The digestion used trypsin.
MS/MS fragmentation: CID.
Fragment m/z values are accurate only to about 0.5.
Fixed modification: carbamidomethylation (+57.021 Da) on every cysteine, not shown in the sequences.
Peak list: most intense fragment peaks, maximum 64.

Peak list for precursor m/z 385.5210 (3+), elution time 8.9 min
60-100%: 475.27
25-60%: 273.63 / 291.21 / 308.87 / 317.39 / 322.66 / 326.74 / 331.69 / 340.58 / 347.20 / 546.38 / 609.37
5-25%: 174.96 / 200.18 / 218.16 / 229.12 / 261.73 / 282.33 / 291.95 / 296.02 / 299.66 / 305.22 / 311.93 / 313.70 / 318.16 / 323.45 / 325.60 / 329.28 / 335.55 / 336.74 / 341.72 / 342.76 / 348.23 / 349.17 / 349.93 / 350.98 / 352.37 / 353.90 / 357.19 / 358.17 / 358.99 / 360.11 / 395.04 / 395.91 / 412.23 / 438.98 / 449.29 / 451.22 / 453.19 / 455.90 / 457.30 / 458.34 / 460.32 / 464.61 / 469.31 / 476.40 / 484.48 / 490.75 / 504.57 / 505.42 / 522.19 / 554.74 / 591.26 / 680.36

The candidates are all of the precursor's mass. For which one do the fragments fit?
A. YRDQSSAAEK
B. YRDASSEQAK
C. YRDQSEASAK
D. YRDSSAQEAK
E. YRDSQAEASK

Select D (YRDSSAQEAK). Count of matched b and y ions: 6 for A, 7 for B, 7 for C, 14 for D and 8 for E.

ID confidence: 99%
Explained peaks:
mz,ion
218.16,y2
347.20,y3
475.27,y4
546.38,y5
273.63,y5^2
317.39,y6^2
522.19,b4
261.73,b4^2
609.37,b5
305.22,b5^2
680.36,b6
340.58,b6^2
469.31,b8^2
200.18,y2-H2O
476.40,y4+i